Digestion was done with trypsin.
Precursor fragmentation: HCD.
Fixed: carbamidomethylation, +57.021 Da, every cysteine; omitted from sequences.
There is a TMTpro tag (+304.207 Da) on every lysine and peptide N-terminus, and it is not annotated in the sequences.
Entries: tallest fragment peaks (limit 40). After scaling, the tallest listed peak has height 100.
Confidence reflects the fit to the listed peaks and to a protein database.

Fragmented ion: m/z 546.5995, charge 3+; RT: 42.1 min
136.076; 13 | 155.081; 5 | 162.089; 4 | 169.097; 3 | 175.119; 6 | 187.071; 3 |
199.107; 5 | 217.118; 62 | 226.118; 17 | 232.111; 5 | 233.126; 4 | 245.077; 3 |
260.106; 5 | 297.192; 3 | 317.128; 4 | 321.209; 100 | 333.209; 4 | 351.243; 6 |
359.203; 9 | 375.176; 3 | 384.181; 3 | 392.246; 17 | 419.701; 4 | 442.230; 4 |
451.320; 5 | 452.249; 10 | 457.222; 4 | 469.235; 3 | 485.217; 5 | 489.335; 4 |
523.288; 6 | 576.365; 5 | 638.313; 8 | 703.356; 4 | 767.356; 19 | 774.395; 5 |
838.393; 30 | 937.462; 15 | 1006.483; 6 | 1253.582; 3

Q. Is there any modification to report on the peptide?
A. Yes, this peptide carries oxidation on M1.

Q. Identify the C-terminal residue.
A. Threonine, written T.

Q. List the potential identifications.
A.
1. M[Oxidation]ADEAVCVGPAPT (very strong, 99%)

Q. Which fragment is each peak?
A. 217.12 y2, 442.23 y5, 452.25 b1, 523.29 b2, 638.31 b3, 767.36 b4, 838.39 b5, 937.46 b6, 1253.58 b9, 199.11 y2-H2O, 703.36 b4-CH4SO, 774.40 b5-CH4SO, 226.12 internal GPA, 317.13 internal CVG

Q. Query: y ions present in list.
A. y2 and y5.

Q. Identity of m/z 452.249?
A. mz=452.249; ion=b1; description=the first residue (M), charge 1+

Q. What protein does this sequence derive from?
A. Propionyl-CoA carboxylase alpha chain, mitochondrial (Pcca, Q91ZA3), residues 101 to 113.

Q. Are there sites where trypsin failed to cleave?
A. Missed cleavages: none.